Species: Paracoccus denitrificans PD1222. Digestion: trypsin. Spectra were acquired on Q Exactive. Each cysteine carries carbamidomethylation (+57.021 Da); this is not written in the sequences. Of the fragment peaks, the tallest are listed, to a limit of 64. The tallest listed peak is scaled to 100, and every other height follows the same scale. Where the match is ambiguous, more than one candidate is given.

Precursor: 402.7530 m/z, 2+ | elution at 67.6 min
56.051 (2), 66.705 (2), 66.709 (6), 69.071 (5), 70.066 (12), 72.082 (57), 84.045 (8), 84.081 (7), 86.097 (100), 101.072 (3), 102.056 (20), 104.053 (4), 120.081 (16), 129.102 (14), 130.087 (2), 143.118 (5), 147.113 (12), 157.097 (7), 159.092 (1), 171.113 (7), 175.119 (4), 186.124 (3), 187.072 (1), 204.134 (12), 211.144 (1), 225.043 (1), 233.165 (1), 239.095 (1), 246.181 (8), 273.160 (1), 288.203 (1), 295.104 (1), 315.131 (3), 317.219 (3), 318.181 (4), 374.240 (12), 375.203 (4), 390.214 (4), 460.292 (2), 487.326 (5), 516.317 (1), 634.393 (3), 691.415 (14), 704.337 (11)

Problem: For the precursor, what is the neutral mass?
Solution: Computed: 803.491 Da. Method: (m/z − 1.00728) × 2.

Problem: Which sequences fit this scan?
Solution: IGFIGLGK
Est. probability: 99%

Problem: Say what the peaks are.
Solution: 86.097: L/I immonium; 120.081: F immonium; 691.415: y7; 129.102: y1-H2O; 374.240: y4; 204.134: y2; 147.113: y1; 171.113: b2; 84.081: K-NH3 immonium; 143.118: a2; 487.326: y5; 318.181: b3; 375.203: int GFIG; 634.393: y6; 186.124: y2-H2O; 317.219: y3; 130.087: y1-NH3

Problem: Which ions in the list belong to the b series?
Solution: b2 and b3.

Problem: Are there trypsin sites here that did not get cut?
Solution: Missed sites: 0.

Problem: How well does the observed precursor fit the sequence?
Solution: Compared with the calculated m/z (402.7525), the error amounts to +1.1 ppm.

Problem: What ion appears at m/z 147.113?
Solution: The peak at m/z 147.113 belongs to y1, i.e. the last residue (K), charge 1+.